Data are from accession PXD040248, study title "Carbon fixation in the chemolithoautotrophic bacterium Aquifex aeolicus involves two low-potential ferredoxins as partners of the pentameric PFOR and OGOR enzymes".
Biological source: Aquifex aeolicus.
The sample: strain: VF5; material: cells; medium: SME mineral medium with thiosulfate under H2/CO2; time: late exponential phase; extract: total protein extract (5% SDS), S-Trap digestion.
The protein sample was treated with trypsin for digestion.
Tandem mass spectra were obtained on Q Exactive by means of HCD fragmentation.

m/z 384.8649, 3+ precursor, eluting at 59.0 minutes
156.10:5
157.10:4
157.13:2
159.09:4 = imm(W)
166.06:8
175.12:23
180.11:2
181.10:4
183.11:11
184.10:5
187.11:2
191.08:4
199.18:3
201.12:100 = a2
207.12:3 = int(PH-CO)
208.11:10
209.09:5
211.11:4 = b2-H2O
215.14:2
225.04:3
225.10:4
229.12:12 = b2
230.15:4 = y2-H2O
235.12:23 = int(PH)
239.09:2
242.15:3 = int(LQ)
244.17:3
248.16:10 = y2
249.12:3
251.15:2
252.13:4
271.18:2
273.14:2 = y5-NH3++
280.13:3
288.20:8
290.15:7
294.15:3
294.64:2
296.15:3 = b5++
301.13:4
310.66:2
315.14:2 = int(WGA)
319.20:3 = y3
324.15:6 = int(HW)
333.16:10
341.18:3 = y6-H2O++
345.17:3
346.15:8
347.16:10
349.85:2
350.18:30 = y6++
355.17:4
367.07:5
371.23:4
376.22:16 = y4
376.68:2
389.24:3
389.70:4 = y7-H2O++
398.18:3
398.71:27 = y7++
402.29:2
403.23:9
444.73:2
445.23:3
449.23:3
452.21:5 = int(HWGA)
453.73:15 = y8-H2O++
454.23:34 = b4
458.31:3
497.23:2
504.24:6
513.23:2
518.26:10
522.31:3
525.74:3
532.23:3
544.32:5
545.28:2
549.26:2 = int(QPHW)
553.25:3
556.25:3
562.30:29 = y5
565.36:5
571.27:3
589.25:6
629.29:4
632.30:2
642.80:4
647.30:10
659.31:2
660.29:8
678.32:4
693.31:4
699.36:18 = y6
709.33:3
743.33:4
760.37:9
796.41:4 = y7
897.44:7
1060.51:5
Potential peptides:
#1 DLQPHWGATK (99%)
Error: +0.4 ppm
Bonds covered: 7 of 9
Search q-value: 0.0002
From protein: Large ribosomal subunit protein uL15 (rplO, O67561)
Organism: Aquifex aeolicus
Measured neutral mass: 1151.573 Da